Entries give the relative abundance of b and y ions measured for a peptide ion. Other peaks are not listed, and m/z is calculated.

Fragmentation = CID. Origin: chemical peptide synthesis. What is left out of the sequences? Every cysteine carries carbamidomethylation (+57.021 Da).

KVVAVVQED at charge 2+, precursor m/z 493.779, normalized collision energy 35
228.1707 = 100% = b2
263.0874 = 67% = y2
298.7101 = 13% = b6²⁺
327.2391 = 51% = b3
362.7394 = 3% = b7²⁺
391.1460 = 53% = y3
398.2762 = 41% = b4
427.2607 = 46% = b8²⁺
497.3446 = 8% = b5
589.2828 = 22% = y5
596.4130 = 91% = b6
660.3199 = 41% = y6
724.4716 = 69% = b7
759.3883 = 7% = y7
853.5142 = 24% = b8

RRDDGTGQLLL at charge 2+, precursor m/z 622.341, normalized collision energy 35
245.1860 = 6% = y2
313.2095 = 25% = b2
351.1699 = 2% = b6²⁺
379.6806 = 4% = b7²⁺
428.2365 = 16% = b3
443.7099 = 32% = b8²⁺
486.3286 = 31% = y4
500.2520 = 60% = b9²⁺
543.3501 = 99% = y5
544.2908 = 12% = y10²⁺
556.7940 = 100% = b10²⁺
600.2849 = 16% = b5
644.3978 = 2% = y6
701.4192 = 23% = y7
758.3540 = 2% = b7
816.4462 = 6% = y8
886.4126 = 2% = b8
999.4966 = 3% = b9
1087.5742 = 1% = y10
1112.5807 = 2% = b10

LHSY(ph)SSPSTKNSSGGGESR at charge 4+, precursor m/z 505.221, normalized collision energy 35
175.1190 = 2% = y1
224.6112 = 2% = y4²⁺
251.1503 = 2% = b2
253.1219 = 10% = y5²⁺
262.1510 = 20% = y2
281.6326 = 21% = y6²⁺
325.1486 = 2% = y7²⁺
360.5074 = 4% = y11³⁺
378.1416 = 3% = b6²⁺
391.1936 = 7% = y3
421.8690 = 100% = y13³⁺
426.6680 = 3% = b7²⁺
428.1870 = 2% = b11³⁺
448.2150 = 14% = y4
450.8797 = 4% = y14³⁺
457.1976 = 4% = b12³⁺
470.1840 = 4% = b8²⁺
479.8903 = 11% = y15³⁺
486.2083 = 13% = b13³⁺
489.7336 = 4% = y10²⁺
524.2227 = 5% = b15³⁺
540.2574 = 5% = y11²⁺
543.2298 = 2% = b16³⁺
562.2579 = 26% = y6
581.2119 = 3% = b4
583.7734 = 12% = y12²⁺
586.2440 = 3% = b17³⁺
589.9109 = 1% = y17³⁺
632.2998 = 9% = y13²⁺
635.5972 = 3% = y18³⁺
641.7768 = 1% = b11²⁺
649.2900 = 1% = y7
668.2440 = 3% = b5
685.2928 = 6% = b12²⁺
728.8088 = 20% = b13²⁺
755.2760 = 25% = b6
757.3196 = 13% = b14²⁺
785.8303 = 3% = b15²⁺
814.3411 = 1% = b16²⁺

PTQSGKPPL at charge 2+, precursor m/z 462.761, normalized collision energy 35
199.1077 = 27% = b2
229.1547 = 10% = y2
326.2074 = 92% = y3
327.1663 = 28% = b3
348.6874 = 3% = b7²⁺
363.7109 = 19% = y7²⁺
397.2138 = 24% = b8²⁺
414.1983 = 29% = b4
454.3024 = 100% = y4
471.2198 = 3% = b5
511.3239 = 29% = y5
598.3559 = 60% = y6
599.3148 = 51% = b6
696.3675 = 6% = b7
726.4145 = 47% = y7
793.4203 = 1% = b8
827.4622 = 16% = y8

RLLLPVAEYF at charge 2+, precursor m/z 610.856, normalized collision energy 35
329.1496 = 29% = y2
382.2631 = 2% = b7²⁺
383.2765 = 5% = b3
446.7844 = 16% = b8²⁺
458.1922 = 5% = y3
496.3606 = 36% = b4
528.3160 = 100% = b9²⁺
529.2293 = 43% = y4
593.4133 = 14% = b5
692.4818 = 10% = b6
725.3505 = 25% = y6
763.5189 = 14% = b7
838.4345 = 3% = y7
892.5615 = 68% = b8
1055.6248 = 20% = b9

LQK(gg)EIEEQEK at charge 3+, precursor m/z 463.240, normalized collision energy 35
147.1128 = 3% = y1
242.1499 = 24% = b2
242.6475 = 6% = b3²⁺
267.1319 = 2% = y4²⁺
276.1554 = 5% = y2
307.1689 = 16% = b4²⁺
331.6532 = 11% = y5²⁺
363.7109 = 38% = b5²⁺
388.1953 = 26% = y6²⁺
404.2140 = 8% = y3
428.2322 = 32% = b6²⁺
452.7166 = 2% = y7²⁺
484.2878 = 7% = b3
492.7535 = 6% = b7²⁺
533.2566 = 50% = y4
556.7828 = 4% = b8²⁺
573.7855 = 100% = y8²⁺
613.3304 = 23% = b4
621.3041 = 5% = b9²⁺
637.8148 = 26% = y9²⁺
662.2991 = 71% = y5
726.4145 = 12% = b5
775.3832 = 12% = y6
855.4570 = 2% = b6

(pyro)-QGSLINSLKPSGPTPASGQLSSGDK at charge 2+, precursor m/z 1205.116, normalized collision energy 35
369.1768 = 7% = b4
406.1932 = 2% = y4
482.2609 = 15% = b5
493.2253 = 6% = y5
596.3038 = 4% = b6
606.3093 = 3% = y6
683.3359 = 10% = b7
734.3679 = 2% = y7
743.3626 = 2% = y16²⁺
791.3893 = 5% = y8
796.4199 = 1% = b8
807.4101 = 6% = y17²⁺
863.9521 = 1% = y18²⁺
878.4214 = 9% = y9
907.4681 = 5% = y19²⁺
949.4585 = 1% = y10
964.4896 = 8% = y20²⁺
1021.5677 = 6% = b10
1046.5112 = 26% = y11
1077.5737 = 2% = y22²⁺
1108.5997 = 2% = b11
1147.5590 = 1% = y12
1244.6117 = 6% = y13
1301.6332 = 11% = y14
1363.7216 = 2% = b14
1388.6652 = 4% = y15
1485.7180 = 100% = y16
1531.8115 = 2% = b16
1613.8130 = 12% = y17
1726.8970 = 2% = y18
1803.9236 = 1% = b19
1813.9291 = 2% = y19
1917.0076 = 2% = b20
1927.9719 = 2% = y20

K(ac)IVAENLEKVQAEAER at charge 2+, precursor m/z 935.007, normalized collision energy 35
284.1969 = 9% = b2
304.1616 = 3% = y2
375.1987 = 25% = y3
383.2653 = 18% = b3
454.3024 = 7% = b4
465.7538 = 2% = y8²⁺
470.2609 = 3% = b8²⁺
504.2412 = 12% = y4
575.2784 = 34% = y5
583.3450 = 7% = b5
586.8171 = 2% = y10²⁺
643.8386 = 10% = y11²⁺
647.8719 = 1% = b11²⁺
683.3904 = 1% = b12²⁺
697.3879 = 7% = b6
703.3369 = 72% = y6
708.3599 = 7% = y12²⁺
743.8784 = 37% = y13²⁺
747.9117 = 2% = b13²⁺
783.4303 = 2% = b14²⁺
793.4127 = 100% = y14²⁺
802.4053 = 72% = y7
810.4720 = 16% = b7
847.9516 = 2% = b15²⁺
849.9547 = 16% = y15²⁺
930.5003 = 15% = y8
939.5146 = 4% = b8
1059.5430 = 64% = y9
1067.6095 = 9% = b9
1166.6780 = 34% = b10
1172.6270 = 31% = y10
1286.6699 = 62% = y11
1294.7366 = 15% = b11
1365.7737 = 7% = b12
1415.7125 = 35% = y12
1486.7496 = 40% = y13
1494.8163 = 10% = b13
1565.8534 = 2% = b14
1585.8180 = 25% = y14
1694.8960 = 8% = b15

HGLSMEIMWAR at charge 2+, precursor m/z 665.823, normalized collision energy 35
195.0876 = 7% = b2
246.1561 = 7% = y2
308.1717 = 14% = b3
384.6891 = 4% = b7²⁺
395.2037 = 7% = b4
432.2354 = 14% = y3
450.2093 = 5% = b8²⁺
526.2442 = 12% = b5
543.2490 = 4% = b9²⁺
563.2759 = 19% = y4
568.7832 = 4% = y9²⁺
578.7675 = 5% = b10²⁺
597.2939 = 12% = y10²⁺
655.2868 = 18% = b6
676.3599 = 25% = y5
768.3709 = 14% = b7
805.4025 = 23% = y6
899.4114 = 12% = b8
936.4430 = 28% = y7
1023.4750 = 100% = y8
1085.4907 = 11% = b9
1136.5591 = 61% = y9
1156.5278 = 14% = b10
1193.5806 = 81% = y10

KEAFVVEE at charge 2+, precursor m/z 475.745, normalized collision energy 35
148.0604 = 18% = y1
258.1448 = 9% = b2
277.1030 = 41% = y2
288.1630 = 2% = b5²⁺
329.1819 = 6% = b3
337.6972 = 5% = b6²⁺
376.1714 = 56% = y3
402.2185 = 20% = b7²⁺
575.3188 = 72% = b5
622.3083 = 6% = y5
674.3872 = 100% = b6
693.3454 = 2% = y6
803.4298 = 70% = b7